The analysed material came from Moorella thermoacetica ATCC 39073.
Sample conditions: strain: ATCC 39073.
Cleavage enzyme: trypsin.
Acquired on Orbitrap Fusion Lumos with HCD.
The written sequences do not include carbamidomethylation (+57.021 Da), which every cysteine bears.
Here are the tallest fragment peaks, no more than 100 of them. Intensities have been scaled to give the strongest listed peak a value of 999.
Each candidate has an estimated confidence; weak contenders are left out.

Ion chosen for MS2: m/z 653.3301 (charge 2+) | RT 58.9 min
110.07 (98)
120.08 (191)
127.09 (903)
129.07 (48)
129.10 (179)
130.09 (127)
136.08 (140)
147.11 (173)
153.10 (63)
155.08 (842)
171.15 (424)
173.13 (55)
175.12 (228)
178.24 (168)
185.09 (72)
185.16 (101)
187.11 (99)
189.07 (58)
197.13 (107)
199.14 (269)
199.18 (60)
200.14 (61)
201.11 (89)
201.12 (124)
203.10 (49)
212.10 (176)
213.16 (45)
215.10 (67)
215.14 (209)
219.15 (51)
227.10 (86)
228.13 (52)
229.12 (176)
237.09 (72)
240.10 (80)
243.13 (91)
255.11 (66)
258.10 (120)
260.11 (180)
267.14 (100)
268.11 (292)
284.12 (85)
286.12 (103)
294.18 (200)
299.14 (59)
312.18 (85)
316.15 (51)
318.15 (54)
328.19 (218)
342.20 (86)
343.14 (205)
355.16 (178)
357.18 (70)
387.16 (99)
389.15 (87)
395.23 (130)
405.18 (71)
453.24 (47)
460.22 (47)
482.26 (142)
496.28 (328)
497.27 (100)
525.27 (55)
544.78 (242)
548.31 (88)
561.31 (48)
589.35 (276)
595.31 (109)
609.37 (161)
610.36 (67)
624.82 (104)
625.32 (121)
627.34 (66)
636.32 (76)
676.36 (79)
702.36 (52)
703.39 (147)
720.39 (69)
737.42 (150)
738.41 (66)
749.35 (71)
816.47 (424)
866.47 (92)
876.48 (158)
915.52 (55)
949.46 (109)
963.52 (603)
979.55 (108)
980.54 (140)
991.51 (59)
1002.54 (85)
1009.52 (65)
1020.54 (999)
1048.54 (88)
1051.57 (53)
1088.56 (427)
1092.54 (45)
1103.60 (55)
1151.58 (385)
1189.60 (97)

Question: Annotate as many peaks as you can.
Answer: {"120.08": "imm(F)", "127.09": "a2", "129.10": "y1-H2O", "130.09": "y1-NH3", "147.11": "y1", "155.08": "b2", "185.09": "internal-TT-H2O", "189.07": "internal-MG", "197.13": "internal-LT-H2O", "203.10": "internal-TT", "215.14": "internal-LT", "227.10": "internal-PE", "268.11": "b3-H2O", "284.12": "internal-GPE", "286.12": "b3", "294.18": "y2", "343.14": "b4", "355.16": "internal-PEQ", "395.23": "y3", "482.26": "y8 2+", "496.28": "y4", "609.37": "y5", "624.82": "y11 2+", "625.32": "y11 2+ isotope", "720.39": "y6-NH3", "737.42": "y6", "866.47": "y7", "963.52": "y8", "1002.54": "y9-H2O", "1020.54": "y9", "1151.58": "y10"}

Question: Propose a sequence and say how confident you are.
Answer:
- GPMGPEQLTTFK (firm)